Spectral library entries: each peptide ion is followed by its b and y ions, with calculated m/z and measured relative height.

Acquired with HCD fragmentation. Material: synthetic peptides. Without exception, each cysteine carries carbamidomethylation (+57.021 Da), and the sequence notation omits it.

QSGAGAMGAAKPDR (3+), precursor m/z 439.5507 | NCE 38
387.199:999 y3
714.389:870 y7
175.119:664 y1
586.331:471 y5
357.698:343 y7^2
515.294:295 y4
423.219:294 y8^2
845.430:227 y8
657.368:219 y6
487.248:194 y10^2
458.737:99 y9^2
329.188:97 y6^2
273.119:84 b3
216.098:62 b2
290.146:44 y2
293.669:41 y5^2
973.488:40 y10
258.150:40 y4^2
916.467:34 y9
344.156:34 b4
522.766:31 y11^2
551.277:21 y12^2
194.103:15 y3^2
472.215:12 b6
401.178:4 b5

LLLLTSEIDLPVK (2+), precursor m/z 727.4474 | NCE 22
227.175:999 b2
1001.551:789 y9
340.259:639 b3
1227.719:520 y11
614.363:455 y11^2
343.234:454 y3
900.504:454 y8
1114.635:443 y10
453.344:272 b4
147.113:188 y1
554.391:188 b5
998.577:155 b9
684.429:143 y6
1111.661:142 b10
813.472:132 y7
456.318:123 y4
670.905:115 y12^2
571.345:108 y5
770.466:72 b7
1307.782:72 b12
883.550:44 b8

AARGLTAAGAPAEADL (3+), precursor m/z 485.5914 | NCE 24
132.102:999 y1
840.469:935 b10
615.298:402 y6
247.129:375 y2
569.304:291 b13^2
420.738:270 b10^2
662.336:261 b15^2
641.373:257 b7
769.432:221 b9
504.783:197 b12^2
385.219:183 b9^2
712.410:135 b8
469.264:121 b11^2
570.336:119 b6
604.823:108 b14^2
143.081:87 b2
356.709:54 b8^2

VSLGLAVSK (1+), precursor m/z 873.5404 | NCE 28
541.334:999 b6
404.250:717 y4
333.213:461 y3
640.403:418 b7
574.356:389 y6
687.440:340 y7
470.297:233 b5
774.472:209 y8
357.213:202 b4
234.145:201 y2
517.334:170 y5
727.435:143 b8
147.113:30 y1
187.108:26 b2
300.192:24 b3

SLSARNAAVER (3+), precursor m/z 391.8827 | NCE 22
487.262:999 y9^2
201.123:64 b2
443.746:41 y8^2
386.209:35 b8^2
543.804:29 y10^2
403.230:26 y3
474.267:18 y4
175.119:10 y1
304.162:7 y2
500.265:6 b10^2
408.228:6 y7^2
659.347:5 y6
350.690:4 b7^2
700.374:3 b7
288.155:3 b3
771.411:3 b8
545.304:2 y5
629.337:2 b6
237.637:1 y4^2
435.743:1 b9^2
515.294:1 b5

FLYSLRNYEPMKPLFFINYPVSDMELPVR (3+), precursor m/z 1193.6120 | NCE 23
1142.587:999 y10
1186.589:824 b9
1419.694:421 y12
1305.651:235 y11
1414.682:196 b11
1219.124:186 b19^2
371.240:183 y3
1542.777:169 b12
484.324:158 y4
1137.593:144 b18^2
1532.778:139 y13
744.407:139 y6
1019.029:135 y17^2
1080.571:133 b17^2
1197.123:110 y20^2
1057.547:105 b8
946.466:94 y8
1679.846:93 y14
642.325:74 b10^2
950.495:67 b15^2
876.961:62 b14^2
1534.790:61 y25^2
1024.029:60 b16^2
175.119:58 y1
261.160:55 b2
571.797:54 y10^2
1045.535:50 y9
820.419:45 b13^2
859.434:45 y7
771.892:40 b12^2
894.483:35 b7
780.440:31 b6
1283.642:30 b10
653.329:22 y11^2
1083.077:22 y18^2
1317.185:22 b21^2
424.223:21 b3
1548.256:21 b25^2
613.367:18 y5
624.339:18 b5
1400.198:16 y23^2

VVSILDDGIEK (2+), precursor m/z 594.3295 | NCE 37
989.515:999 y9
147.113:920 y1
789.399:873 y7
199.144:867 b2
446.261:662 y4
561.288:542 y5
676.315:521 y6
276.155:430 y2
286.176:281 b3
902.483:133 y8

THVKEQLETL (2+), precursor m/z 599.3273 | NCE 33
239.114:999 b2
233.150:679 y2
338.182:455 b3
965.505:338 b8
723.378:258 b6
836.462:255 b7
483.256:216 b8^2
132.102:216 y1
959.541:186 y8
418.735:152 b7^2
860.472:131 y7
533.780:113 b9^2
595.320:98 b5
362.192:87 y3
362.193:87 b6^2
548.803:74 y9^2
466.277:48 b4
1066.553:30 b9

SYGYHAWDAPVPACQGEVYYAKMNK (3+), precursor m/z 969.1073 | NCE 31
1051.427:999 b9
829.887:922 y14^2
1247.548:876 b11
679.283:394 b6
980.390:368 b8
917.455:366 y7
1202.587:351 y10
754.392:278 y6
392.196:267 y3
1016.523:255 y8
574.743:254 b10^2
1658.766:245 y14
520.291:221 y4
591.328:209 y5
865.363:189 b7
261.156:161 y2
147.113:149 y1
608.246:130 b5
963.466:129 y17^2
745.842:125 y12^2
1415.638:108 b13
1490.677:96 y12

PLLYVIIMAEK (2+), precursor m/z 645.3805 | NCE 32
211.144:999 b2
1079.617:515 y9
966.533:498 y8
324.228:378 b3
803.470:330 y7
704.401:285 y6
478.233:275 y4
591.317:230 y5
347.193:148 y3
1192.701:137 y10
487.292:127 b4
586.360:77 b5
276.155:66 y2
147.113:61 y1
699.444:55 b6
812.528:29 b7
943.569:8 b8
483.770:3 y8^2

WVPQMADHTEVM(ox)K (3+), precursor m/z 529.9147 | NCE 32
651.794:999 y11^2
1077.470:228 y9
286.155:211 b2
294.148:140 y2
539.239:126 y9^2
946.430:115 y8
147.113:101 y1
760.366:100 y6
623.307:87 y5
393.217:84 y3
603.268:80 y10^2
875.393:72 y7
522.259:56 y4
701.329:30 y12^2
473.719:28 y8^2
1205.529:26 y10
380.687:24 y6^2

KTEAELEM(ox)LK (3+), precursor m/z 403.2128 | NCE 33
536.275:999 y4
430.230:662 b4
559.272:657 b5
147.113:647 y1
649.359:531 y5
260.197:454 y2
407.232:446 y3
359.193:271 b3
230.150:174 b2
325.183:133 y5^2
672.356:39 b6
801.399:37 b7
180.100:18 b3^2